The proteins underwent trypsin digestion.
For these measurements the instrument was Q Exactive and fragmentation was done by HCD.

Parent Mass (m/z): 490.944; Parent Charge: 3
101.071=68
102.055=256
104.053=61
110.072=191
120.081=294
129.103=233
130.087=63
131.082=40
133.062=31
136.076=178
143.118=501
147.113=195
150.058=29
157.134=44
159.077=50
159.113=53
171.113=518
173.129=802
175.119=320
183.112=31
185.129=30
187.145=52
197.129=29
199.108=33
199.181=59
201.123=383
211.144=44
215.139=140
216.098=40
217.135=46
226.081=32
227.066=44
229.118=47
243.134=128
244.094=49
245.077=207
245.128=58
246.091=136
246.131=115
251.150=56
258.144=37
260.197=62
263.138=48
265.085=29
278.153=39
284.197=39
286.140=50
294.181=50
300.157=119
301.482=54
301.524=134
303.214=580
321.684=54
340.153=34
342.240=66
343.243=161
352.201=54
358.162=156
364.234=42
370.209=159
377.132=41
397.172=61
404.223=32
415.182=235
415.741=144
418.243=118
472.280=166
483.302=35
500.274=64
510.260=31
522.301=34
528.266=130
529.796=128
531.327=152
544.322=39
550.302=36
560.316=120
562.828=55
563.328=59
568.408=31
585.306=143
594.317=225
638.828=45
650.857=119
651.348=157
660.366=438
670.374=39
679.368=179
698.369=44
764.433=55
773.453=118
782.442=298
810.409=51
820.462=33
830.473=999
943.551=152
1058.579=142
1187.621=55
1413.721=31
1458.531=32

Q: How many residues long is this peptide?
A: 13 residues.

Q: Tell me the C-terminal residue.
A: Arginine (R)

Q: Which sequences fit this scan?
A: LGLEDIGIELDKR (prob. 99%)

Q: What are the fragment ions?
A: [(175.119, "y1+"), (303.214, "y2+"), (418.243, "y3+"), (531.327, "y4+"), (660.366, "y5+"), (773.453, "y6+"), (830.473, "y7+"), (415.741, "y7++"), (943.551, "y8+"), (472.280, "y8++"), (1058.579, "y9+"), (529.796, "y9++"), (1187.621, "y10+"), (594.317, "y10++"), (650.857, "y11++"), (679.368, "y12++"), (171.113, "b2+"), (284.197, "b3+"), (528.266, "b5+"), (698.369, "b7+"), (321.684, "y5-H2O++"), (585.306, "y10-H2O++"), (510.260, "b5-H2O+"), (143.118, "a2+"), (500.274, "a5+"), (670.374, "a7+"), (201.123, "DI-CO internal"), (215.139, "LE-CO internal"), (227.066, "ED-H2O internal"), (229.118, "DI internal"), (243.134, "LE internal"), (245.077, "ED internal"), (286.140, "DIG internal"), (300.157, "GLE internal"), (340.153, "LED-H2O internal"), (358.162, "LED internal"), (415.182, "GLED internal"), (102.055, "immonium E")]

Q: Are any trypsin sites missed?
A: Missed cleavage count: 1; located after K12.

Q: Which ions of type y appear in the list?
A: y1, y2, y3, y4, y5, y6, y7, y8, y9, y10, y11 and y12.

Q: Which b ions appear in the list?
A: b2, b3, b5 and b7.

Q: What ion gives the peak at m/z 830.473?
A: That's y7+ at m/z 830.473, in other words the last 7 residues (GIELDKR), charge 1+.